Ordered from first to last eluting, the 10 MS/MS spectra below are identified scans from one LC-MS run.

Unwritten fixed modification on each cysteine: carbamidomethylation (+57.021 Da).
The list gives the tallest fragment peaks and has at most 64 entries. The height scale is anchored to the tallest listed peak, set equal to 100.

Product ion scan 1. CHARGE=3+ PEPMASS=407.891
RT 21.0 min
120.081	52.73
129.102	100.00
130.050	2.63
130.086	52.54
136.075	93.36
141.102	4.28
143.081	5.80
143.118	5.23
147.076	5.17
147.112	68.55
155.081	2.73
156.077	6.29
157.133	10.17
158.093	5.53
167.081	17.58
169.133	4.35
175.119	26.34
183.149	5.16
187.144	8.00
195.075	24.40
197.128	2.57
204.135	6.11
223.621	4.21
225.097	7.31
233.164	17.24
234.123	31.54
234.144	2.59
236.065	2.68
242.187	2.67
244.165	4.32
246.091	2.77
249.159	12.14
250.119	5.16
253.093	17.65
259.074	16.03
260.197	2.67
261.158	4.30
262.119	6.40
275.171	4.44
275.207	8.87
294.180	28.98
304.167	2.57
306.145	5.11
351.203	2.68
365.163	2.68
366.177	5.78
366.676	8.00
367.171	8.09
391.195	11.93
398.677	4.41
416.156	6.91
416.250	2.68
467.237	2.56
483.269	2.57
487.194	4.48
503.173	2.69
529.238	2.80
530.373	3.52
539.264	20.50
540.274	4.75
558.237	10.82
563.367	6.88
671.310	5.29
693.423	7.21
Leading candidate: YIDHYAAIKK, highly likely
Calculated monoisotopic mass: 1220.6554 Da; Source protein: F-box only protein 3 (Fbxo3, Q9DC63)
Peak assignments: 129.102 is y1-18 | 136.075 is Y immonium | 147.112 is y1 | 130.086 is y1-17 | 249.159 is a2 | 275.207 is y2 | 693.423 is y6 | 416.156 is internal DHY | 366.177 is internal IDH | 306.145 is internal YAA | 487.194 is internal DHYA | 529.238 is b4

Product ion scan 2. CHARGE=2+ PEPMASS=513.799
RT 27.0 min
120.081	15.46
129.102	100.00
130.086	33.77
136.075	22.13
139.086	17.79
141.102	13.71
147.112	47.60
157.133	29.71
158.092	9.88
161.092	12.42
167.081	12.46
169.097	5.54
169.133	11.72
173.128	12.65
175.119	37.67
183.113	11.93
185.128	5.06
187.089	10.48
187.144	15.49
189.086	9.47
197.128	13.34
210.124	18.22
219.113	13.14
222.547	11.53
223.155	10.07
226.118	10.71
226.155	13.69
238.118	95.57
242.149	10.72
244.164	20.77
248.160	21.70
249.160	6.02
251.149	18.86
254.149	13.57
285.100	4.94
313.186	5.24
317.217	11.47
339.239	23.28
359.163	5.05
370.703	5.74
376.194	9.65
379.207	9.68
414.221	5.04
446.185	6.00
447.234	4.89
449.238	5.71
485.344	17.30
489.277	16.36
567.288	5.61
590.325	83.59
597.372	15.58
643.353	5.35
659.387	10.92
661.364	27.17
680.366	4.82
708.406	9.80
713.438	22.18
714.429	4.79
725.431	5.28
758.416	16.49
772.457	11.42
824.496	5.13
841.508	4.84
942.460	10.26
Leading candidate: TSLQHLVTK, almost certain
Calculated monoisotopic mass: 1025.5869 Da; Source protein: Kinesin-like protein KIF15 (Kif15, Q6P9L6)
Peak assignments: 129.102 is y1-18 | 147.112 is y1 | 130.086 is y1-17 | 248.160 is y2 | 597.372 is y5 | 161.092 is a2 | 708.406 is y6-17 | 189.086 is b2 | 567.288 is b5 | 725.431 is y6 | 680.366 is b6

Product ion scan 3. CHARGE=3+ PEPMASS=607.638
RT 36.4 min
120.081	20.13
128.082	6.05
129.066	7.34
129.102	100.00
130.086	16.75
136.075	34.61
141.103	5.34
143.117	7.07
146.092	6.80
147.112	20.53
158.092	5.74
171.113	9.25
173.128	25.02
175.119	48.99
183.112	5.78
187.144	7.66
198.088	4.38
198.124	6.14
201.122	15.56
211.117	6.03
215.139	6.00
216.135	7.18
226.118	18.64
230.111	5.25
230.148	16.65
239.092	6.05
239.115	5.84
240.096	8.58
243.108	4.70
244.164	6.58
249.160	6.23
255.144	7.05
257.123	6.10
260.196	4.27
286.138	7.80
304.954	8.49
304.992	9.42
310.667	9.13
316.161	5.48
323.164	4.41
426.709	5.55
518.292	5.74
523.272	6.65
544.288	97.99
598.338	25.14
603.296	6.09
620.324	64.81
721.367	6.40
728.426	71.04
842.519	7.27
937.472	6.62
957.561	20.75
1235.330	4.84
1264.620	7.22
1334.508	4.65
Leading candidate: LSMPQSAAVNTTPPHNR, highly likely
Calculated monoisotopic mass: 1819.8999 Da; Source protein: Ral GTPase-activating protein subunit beta (Ralgapb, Q8BQZ4)
Peak assignments: 620.324 is y5 | 175.119 is y1 | 173.128 is a2 | 201.122 is b2 | 310.667 is y5^2 | 1264.620 is y12 | 523.272 is y4 | 721.367 is y6 | 603.296 is y5-17 | 183.112 is b2-18 | 158.092 is y1-17 | 230.111 is internal SAA

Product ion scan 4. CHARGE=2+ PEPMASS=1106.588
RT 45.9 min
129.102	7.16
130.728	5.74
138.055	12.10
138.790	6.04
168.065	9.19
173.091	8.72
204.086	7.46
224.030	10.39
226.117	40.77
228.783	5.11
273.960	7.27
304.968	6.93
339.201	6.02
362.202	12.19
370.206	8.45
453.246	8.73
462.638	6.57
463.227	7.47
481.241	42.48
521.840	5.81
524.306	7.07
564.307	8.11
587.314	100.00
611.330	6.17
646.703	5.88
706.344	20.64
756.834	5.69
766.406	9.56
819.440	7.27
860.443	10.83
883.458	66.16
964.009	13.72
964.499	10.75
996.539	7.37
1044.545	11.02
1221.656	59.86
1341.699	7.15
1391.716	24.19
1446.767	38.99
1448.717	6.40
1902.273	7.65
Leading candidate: TALPTGPQPQPQLPAQPQSQK, highly likely
Calculated monoisotopic mass: 2211.1648 Da; Source protein: KH homology domain-containing protein 4 (Khdc4, Q3TCX3)
Peak assignments: 587.314 is y5 | 883.458 is y8 | 1221.656 is y11 | 481.241 is internal PTGPQ | 226.117 is internal PQ | 1446.767 is y13 | 964.009 is y18^2 | 362.202 is y3 | 766.406 is b8 | 173.091 is b2 | 996.539 is y9 | 129.102 is y1-18 | 611.330 is y11^2 | 339.201 is internal PQL

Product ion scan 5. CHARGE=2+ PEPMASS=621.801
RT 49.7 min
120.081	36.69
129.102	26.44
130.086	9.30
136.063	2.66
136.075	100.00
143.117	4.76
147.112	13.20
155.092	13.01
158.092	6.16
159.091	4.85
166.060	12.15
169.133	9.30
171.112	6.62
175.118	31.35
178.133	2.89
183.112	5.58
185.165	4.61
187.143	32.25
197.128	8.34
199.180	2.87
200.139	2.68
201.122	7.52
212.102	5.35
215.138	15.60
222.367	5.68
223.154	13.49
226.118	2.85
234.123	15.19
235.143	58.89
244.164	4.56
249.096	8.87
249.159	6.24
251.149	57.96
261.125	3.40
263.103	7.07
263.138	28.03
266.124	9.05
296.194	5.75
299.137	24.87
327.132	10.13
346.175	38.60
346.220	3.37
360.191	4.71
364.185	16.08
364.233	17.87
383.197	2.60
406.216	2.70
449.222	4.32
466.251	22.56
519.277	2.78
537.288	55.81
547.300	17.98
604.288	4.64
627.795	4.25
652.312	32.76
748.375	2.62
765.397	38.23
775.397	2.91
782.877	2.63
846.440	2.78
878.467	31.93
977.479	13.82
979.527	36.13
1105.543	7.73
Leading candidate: HQMALDWVSR, highly likely
Calculated monoisotopic mass: 1241.5975 Da; Source protein: LIX1-like protein (Lix1l, Q8BQ89)
Peak assignments: 175.118 is y1 | 547.300 is y4 | 977.479 is y8 | 266.124 is b2 | 249.096 is b2-17 | 1105.543 is y9 | 158.092 is y1-17 | 159.091 is W immonium | 775.397 is y6 | 846.440 is y7

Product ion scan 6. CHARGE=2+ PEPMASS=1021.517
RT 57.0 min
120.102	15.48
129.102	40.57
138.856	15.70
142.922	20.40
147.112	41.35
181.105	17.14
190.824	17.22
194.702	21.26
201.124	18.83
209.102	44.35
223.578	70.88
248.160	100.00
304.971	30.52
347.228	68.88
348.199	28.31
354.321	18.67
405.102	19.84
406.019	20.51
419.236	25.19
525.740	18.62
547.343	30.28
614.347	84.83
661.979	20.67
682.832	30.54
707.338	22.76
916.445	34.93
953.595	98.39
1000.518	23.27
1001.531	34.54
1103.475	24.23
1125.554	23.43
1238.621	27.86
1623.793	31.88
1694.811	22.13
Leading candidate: LPHAGEAQLSGTMAMTVVTK, highly likely
Calculated monoisotopic mass: 2041.0336 Da; Source protein: Phosphofurin acidic cluster sorting protein 1 (Pacs1, Q8K212)
Peak assignments: 248.160 is y2 | 347.228 is y3 | 147.112 is y1 | 129.102 is y1-18 | 916.445 is y18^2 | 1623.793 is y16 | 682.832 is b14^2 | 547.343 is y5 | 348.199 is b3 | 1238.621 is y12 | 419.236 is b4 | 1125.554 is y11 | 1694.811 is y17

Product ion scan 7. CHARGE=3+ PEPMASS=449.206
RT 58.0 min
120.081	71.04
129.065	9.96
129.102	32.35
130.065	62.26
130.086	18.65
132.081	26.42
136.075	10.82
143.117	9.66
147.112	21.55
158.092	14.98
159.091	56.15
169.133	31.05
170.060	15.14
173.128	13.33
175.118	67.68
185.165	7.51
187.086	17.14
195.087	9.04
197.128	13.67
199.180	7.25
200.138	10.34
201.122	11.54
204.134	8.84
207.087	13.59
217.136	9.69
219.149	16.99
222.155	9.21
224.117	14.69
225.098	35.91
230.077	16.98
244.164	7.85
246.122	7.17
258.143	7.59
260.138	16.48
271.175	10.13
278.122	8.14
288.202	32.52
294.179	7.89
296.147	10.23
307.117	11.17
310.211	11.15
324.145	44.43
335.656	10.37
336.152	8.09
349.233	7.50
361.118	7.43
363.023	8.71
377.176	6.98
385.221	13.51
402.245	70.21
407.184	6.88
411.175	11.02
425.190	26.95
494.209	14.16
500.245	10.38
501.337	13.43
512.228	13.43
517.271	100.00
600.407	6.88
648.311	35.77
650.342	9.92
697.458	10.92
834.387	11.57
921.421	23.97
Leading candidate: TWHSWMDNIR, almost certain
Calculated monoisotopic mass: 1344.6033 Da; Source protein: Valine--tRNA ligase (Vars1, Q9Z1Q9)
Peak assignments: 517.271 is y4 | 402.245 is y3 | 175.118 is y1 | 159.091 is W immonium | 324.145 is internal WH | 225.098 is internal HS | 648.311 is y5 | 288.202 is y2 | 425.190 is b3 | 921.421 is y7 | 230.077 is internal DN | 260.138 is a2 | 158.092 is y1-17 | 494.209 is b4-18 | 207.087 is internal HS-18 | 385.221 is y3-17 | 512.228 is b4 | 834.387 is y6 | 411.175 is internal WHS | 500.245 is y4-17 | 296.147 is internal WH-28 | 271.175 is y2-17 | 361.118 is internal MDN | 407.184 is b3-18

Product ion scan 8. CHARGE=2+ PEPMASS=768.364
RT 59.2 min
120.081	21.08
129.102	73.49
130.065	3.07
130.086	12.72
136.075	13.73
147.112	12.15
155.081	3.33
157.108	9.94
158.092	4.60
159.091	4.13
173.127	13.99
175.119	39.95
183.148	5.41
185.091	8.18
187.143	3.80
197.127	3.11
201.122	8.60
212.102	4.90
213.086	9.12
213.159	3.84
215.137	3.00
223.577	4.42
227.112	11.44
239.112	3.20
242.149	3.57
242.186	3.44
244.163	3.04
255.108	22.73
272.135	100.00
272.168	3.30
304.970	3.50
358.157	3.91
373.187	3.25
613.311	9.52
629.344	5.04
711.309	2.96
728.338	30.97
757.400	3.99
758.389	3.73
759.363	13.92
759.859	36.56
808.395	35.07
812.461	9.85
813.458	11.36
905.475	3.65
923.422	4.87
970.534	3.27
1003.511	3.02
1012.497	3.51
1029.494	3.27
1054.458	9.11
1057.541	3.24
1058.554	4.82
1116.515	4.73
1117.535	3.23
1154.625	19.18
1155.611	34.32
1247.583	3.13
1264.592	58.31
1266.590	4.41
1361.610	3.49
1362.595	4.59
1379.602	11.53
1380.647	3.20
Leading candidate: RDPLMDTLSSMNR, almost certain
Calculated monoisotopic mass: 1534.7232 Da; Source protein: Putative E3 ubiquitin-protein ligase UBR7 (Ubr7, Q8BU04)
Peak assignments: 272.135 is b2 | 1264.592 is y11 | 175.119 is y1 | 759.859 is parent-17^2 | 808.395 is y7 | 728.338 is b6 | 255.108 is b2-17 | 173.127 is internal LS-28 | 759.363 is parent-18^2 | 1379.602 is y12 | 157.108 is y1-18 | 613.311 is b5 | 213.086 is internal DP | 1054.458 is y9 | 201.122 is internal LS | 185.091 is internal DP-28 | 923.422 is y8 | 1116.515 is b10 | 158.092 is y1-17 | 1362.595 is y12-17 | 187.143 is internal TL-28 | 1361.610 is b12 | 1029.494 is b9 | 1247.583 is b11 | 197.127 is internal TL-18 | 215.137 is internal TL | 711.309 is b6-17

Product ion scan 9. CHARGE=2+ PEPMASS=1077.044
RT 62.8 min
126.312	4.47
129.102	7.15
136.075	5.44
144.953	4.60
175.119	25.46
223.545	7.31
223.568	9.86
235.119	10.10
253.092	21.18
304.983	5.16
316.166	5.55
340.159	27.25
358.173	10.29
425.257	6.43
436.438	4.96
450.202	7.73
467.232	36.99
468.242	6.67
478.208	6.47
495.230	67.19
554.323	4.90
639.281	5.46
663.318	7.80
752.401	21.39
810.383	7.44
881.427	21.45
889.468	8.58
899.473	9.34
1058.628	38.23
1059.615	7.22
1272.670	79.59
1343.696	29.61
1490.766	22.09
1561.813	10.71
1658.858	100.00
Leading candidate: NKDHPAFAPLYFPTELHR, almost certain
Calculated monoisotopic mass: 2152.0854 Da; Source protein: Heme oxygenase 2 (Hmox2, O70252)
Peak assignments: 1658.858 is y14 | 1272.670 is y10 | 495.230 is b4 | 467.232 is a4 | 1343.696 is y11 | 340.159 is b3-18 | 175.119 is y1 | 1490.766 is y12 | 881.427 is b8 | 752.401 is y6 | 253.092 is internal DH | 1561.813 is y13 | 358.173 is b3 | 235.119 is internal HP | 899.473 is y7 | 889.468 is y15-18^2 | 663.318 is b6 | 810.383 is b7 | 478.208 is b4-17 | 425.257 is y3 | 316.166 is internal PAF | 136.075 is Y immonium

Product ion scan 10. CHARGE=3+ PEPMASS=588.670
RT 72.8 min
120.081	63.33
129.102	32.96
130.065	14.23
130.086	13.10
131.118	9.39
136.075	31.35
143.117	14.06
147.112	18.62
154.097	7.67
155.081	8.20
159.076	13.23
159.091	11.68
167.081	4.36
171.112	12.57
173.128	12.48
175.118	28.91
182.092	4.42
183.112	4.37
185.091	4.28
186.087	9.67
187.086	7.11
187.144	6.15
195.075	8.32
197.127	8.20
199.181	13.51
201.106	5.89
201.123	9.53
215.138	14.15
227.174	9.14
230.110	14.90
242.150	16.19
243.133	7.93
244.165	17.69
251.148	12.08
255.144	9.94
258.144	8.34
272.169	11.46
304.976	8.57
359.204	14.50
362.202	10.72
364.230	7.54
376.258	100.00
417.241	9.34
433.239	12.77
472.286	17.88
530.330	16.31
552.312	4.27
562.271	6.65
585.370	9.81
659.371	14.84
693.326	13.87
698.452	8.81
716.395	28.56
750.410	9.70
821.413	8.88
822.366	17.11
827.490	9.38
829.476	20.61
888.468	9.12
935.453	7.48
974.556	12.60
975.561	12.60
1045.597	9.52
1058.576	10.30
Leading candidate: TQLLHLGLTQELIER, highly likely
Calculated monoisotopic mass: 1762.9941 Da; Source protein: Kelch domain-containing protein 10 (Klhdc10, Q6PAR0)
Peak assignments: 175.118 is y1 | 530.330 is y4 | 230.110 is b2 | 659.371 is y5 | 1058.576 is y9 | 417.241 is y3 | 888.468 is y7
Probable co-eluting peptide: KGTSALSALLEMEASQK, 3+, precursor 588.64. Ions: 147.112 is y1 | 362.202 is y3 | 433.239 is y4 | 822.366 is y7 | 829.476 is b9

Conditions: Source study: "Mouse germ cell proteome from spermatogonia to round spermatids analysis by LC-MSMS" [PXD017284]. Derived from Mus musculus. The sample: material: male germ cells; fraction: fraction 4. Enzymatic digestion was performed using trypsin. Setup: Q Exactive HF, HCD.